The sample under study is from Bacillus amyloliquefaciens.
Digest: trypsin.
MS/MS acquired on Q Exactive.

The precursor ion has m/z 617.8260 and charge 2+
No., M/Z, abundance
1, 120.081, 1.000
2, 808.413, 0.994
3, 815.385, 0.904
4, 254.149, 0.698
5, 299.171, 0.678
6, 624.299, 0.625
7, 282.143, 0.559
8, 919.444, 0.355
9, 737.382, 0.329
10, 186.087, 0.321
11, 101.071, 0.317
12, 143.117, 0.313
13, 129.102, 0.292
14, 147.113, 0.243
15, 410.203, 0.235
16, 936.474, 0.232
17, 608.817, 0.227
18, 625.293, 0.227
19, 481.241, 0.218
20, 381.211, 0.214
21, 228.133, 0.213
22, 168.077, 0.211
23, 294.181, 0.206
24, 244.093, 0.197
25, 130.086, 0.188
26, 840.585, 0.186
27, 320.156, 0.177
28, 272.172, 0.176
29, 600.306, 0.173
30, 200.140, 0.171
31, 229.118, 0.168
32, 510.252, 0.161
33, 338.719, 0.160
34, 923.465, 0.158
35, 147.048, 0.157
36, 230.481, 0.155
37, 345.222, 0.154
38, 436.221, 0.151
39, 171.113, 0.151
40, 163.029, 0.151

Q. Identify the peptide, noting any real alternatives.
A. QGIQAINESFK (secure, 99%)

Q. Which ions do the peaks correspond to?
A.
a(1): 101.071
imm F: 120.081
y(1)-H2O: 129.102
y(1)-NH3: 130.086
GI-CO internal: 143.117
y(1): 147.113
b(2)-H2O: 168.077
GI internal: 171.113
b(2): 186.087
IN-CO internal: 200.140
IN internal: 228.133
NE internal: 244.093
b(3)-NH3: 282.143
y(2): 294.181
b(3): 299.171
y(3): 381.211
b(4)-NH3: 410.203
b(5)-NH3: 481.241
y(4): 510.252
parent-H2O 2+: 608.817
y(5): 624.299
y(6): 737.382
y(7): 808.413
y(8)-NH3: 919.444
b(9)-H2O: 923.465
y(8): 936.474